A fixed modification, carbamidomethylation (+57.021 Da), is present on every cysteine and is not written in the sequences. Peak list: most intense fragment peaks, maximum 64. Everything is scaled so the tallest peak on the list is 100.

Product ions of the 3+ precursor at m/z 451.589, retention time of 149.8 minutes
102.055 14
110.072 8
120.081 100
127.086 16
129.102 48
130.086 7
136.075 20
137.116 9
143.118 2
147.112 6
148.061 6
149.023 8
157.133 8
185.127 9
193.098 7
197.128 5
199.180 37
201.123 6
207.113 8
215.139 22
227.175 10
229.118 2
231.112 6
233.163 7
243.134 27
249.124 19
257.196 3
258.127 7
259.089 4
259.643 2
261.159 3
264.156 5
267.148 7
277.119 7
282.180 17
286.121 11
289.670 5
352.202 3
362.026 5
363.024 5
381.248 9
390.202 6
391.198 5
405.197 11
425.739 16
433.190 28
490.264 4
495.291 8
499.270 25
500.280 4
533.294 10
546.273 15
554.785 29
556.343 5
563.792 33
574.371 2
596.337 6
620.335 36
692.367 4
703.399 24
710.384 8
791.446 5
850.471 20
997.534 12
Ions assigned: y1 +E (148.061); y3 +KE (405.197); y4 +K (533.294); y4^2+ (267.148); y6 +GL (703.399); y6^2+ (352.202); y7 +F (850.471); y7^2+ (425.739); y8 +F (997.534); y8^2+ (499.270); y9^2+ +E (563.792); y10^2+ +L (620.335); b2 +IL (227.175); y2-18 (259.089); y8-18^2+ (490.264); y9-18^2+ (554.785); a2 (199.180); internal-LE-28 (215.139); internal-LE (243.134); internal-EF-28 (249.124); internal-KK (257.196); internal-EF (277.119); internal-LEF (390.202); Imm-E (102.055); Imm-F (120.081)
Suggested sequence: ILEFFGLKKEE (prob. 99%)
Mods: none; Molecular formula: C65H101N13O18; Matched intensity: 59%; Organism: Homo sapiens

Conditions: Organism of origin: Homo sapiens. Sample conditions: material: prostate tissue (FFPE radical prostatectomy); extract: whole cell protein extract, SAX fractionated; method: Super-SILAC spike-in reference, Q Exactive. The spectra were recorded with HCD fragmentation.